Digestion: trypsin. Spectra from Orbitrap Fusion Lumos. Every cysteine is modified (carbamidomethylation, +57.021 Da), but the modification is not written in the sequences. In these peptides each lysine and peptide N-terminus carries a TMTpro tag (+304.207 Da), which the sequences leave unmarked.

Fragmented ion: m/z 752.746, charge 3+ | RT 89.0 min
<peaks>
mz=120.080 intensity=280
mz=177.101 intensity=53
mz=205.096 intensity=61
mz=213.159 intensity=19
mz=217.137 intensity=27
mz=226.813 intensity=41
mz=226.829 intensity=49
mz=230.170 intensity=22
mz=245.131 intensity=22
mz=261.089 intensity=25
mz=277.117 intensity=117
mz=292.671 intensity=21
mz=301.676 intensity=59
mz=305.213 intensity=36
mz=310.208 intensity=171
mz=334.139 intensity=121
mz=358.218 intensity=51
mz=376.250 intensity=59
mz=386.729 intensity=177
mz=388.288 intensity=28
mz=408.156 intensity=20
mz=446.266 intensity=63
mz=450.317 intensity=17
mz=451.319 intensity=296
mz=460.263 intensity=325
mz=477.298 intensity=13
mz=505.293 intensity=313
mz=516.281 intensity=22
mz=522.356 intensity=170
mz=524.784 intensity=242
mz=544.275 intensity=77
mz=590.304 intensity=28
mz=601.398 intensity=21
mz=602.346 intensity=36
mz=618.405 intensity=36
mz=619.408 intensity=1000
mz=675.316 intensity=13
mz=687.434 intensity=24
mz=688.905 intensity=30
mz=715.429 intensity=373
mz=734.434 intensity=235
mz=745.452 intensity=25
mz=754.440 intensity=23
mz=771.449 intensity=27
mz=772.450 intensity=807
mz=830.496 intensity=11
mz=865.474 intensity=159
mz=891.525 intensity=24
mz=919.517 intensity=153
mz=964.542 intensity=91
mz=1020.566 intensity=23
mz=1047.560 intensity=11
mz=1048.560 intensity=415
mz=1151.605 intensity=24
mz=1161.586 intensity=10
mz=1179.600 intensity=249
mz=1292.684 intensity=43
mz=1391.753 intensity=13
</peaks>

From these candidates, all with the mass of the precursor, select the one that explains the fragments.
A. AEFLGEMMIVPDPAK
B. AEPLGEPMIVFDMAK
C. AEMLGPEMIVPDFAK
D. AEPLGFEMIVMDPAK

Answer: D

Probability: 99%
Matched peaks: F immonium 120.080; internal GF-CO 177.101; internal GF 205.096; internal IV 213.159; internal MI-CO 217.137; internal MI 245.131; internal EM 261.089; internal FE 277.117; cleaved tag 305.213; y3²⁺ 310.208; internal GFE 334.139; b1 376.250; internal FEM 408.156; y1 451.319; a2 477.298; b2 505.293; y2 522.356; internal PLGFE 544.275; y3-H2O 601.398; b3 602.346; y3 619.408; internal PLGFEM 675.316; a4 687.434; b4 715.429; y4 734.434; b5-H2O 754.440; b5 772.450; y5 865.474; a6 891.525; b6 919.517; y6 964.542; a7 1020.566; b7 1048.560; a8 1151.605; b8-H2O 1161.586; b8 1179.600; b9 1292.684; b10 1391.753